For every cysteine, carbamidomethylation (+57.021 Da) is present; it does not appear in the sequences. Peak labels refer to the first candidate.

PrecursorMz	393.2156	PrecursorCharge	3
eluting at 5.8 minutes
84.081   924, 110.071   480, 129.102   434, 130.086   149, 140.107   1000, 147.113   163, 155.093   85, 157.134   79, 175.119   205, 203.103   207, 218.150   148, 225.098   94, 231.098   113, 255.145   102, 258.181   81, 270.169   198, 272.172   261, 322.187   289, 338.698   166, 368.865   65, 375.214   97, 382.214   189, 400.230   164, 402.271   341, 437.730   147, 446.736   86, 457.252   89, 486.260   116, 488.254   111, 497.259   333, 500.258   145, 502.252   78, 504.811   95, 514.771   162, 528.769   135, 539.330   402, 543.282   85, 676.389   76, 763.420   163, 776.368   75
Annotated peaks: y1 +K 147.113 | y2 +A 218.150 | y3 +K[Propionyl] 402.271 | y4 +H 539.330 | y4(2+) 270.169 | y5 +H 676.389 | y5(2+) 338.698 | y6 +S 763.420 | y6(2+) 382.214 | y6(3+) 255.145 | y7(2+) +E 446.736 | y8(2+) +T 497.259 | b4 502.252 | b6 +HH 776.368 | y1-18 129.102 | y1-17 130.086 | y7-18(2+) 437.730 | y8-18(2+) 488.254 | a1 157.134 | a2 258.181 | int TE-28 203.103 | int SH 225.098 | int TE 231.098 | int HK[Propionyl] 322.187 | imm K-17 84.081 | imm H 110.071
Best hit: K[Propionyl]TESHHK[Propionyl]AK
Estimated probability: 75%
Could also be: [Propionyl]-KTESHHK[Propionyl]AK 15%

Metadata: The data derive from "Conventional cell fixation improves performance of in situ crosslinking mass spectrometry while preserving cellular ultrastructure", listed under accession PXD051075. The study covers Escherichia coli and Homo sapiens. Sample conditions: strain: A549; material: cells; treatment: 4% formaldehyde fixation; dose: 1 mM labeling reagent; time: 30 min labeling; medium: Ham's F-12K with 10% FBS. Proteins were digested with trypsin. Recorded with HCD fragmentation (instrument: Orbitrap Eclipse).